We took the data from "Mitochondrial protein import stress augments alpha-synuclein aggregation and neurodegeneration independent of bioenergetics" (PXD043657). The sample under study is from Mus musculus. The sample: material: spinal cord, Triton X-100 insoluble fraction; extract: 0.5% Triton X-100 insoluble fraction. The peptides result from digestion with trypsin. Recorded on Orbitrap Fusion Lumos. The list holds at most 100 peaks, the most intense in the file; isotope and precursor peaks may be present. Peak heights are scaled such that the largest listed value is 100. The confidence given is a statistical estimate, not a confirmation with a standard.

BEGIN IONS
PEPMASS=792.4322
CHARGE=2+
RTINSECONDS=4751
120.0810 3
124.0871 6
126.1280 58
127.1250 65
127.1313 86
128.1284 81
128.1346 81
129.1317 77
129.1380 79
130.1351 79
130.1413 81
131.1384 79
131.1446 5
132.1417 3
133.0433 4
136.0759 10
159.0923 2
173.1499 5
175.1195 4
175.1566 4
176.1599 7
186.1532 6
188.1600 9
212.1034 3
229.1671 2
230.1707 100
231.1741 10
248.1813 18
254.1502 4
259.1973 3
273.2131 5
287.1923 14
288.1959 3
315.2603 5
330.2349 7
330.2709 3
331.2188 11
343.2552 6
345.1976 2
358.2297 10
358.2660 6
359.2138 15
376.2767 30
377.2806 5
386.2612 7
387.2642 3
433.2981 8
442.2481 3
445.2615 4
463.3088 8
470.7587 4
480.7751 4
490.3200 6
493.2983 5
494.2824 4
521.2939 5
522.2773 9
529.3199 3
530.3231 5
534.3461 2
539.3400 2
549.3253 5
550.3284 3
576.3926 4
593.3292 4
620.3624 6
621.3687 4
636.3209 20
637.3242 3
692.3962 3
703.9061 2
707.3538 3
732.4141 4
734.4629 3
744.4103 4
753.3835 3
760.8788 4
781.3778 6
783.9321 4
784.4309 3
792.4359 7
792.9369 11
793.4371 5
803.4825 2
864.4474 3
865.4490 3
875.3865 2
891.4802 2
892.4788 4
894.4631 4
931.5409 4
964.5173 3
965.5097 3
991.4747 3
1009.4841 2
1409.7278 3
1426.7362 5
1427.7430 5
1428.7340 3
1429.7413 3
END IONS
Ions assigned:
- 376.2767: y1 +K[TMT6plex]
- 490.3200: y2 +N
- 803.4825: y5 +IAE
- 359.2138: b1 +[TMT6plex]-E
- 522.2773: b2 +Y
- 781.3778: b4 +VC[Carbamidomethyl]
- 894.4631: b5 +I
- 358.2660: y1-18
- 331.2188: a1
- 494.2824: a2
- 753.3835: a4
- 792.4359: parent^2
- 133.0433: Imm-C(cam)
- 136.0759: Imm-Y
- 230.1707: tag ion
- 126.1280: tag reporter
- 127.1250: tag reporter
- 127.1313: tag reporter
- 128.1284: tag reporter
- 128.1346: tag reporter
- 129.1317: tag reporter
- 129.1380: tag reporter
- 130.1351: tag reporter
- 130.1413: tag reporter
- 131.1384: tag reporter
- 131.1446: tag reporter
- 132.1417: tag reporter M+1
- 231.1741: tag ion M+1
- 377.2806: y1 M+1
- 792.9369: parent^2 M+1
- 793.4371: parent^2 M+2
Candidates, best first:
* [TMT6plex]-EYVC[Carbamidomethyl]IAENK[TMT6plex]	99%
PTMs: a TMT 6/10/11-plex tag on the N-terminus, carbamidomethylation on C4 and a TMT 6/10/11-plex tag on K9 | Formula: C64[13C]8H116N14[15N]2O21S | Theoretical neutral mass: 1582.8431 Da | Precursor mass error: +4.3 ppm | Matched intensity: 76% | Bonds covered: 6 of 8 | From protein: Neural cell adhesion molecule 1 (Ncam1, P13595) | Protein's organism: Mus musculus | Termini: one end was not made by the enzyme | Order taken from the database: V3-C4, A6-E7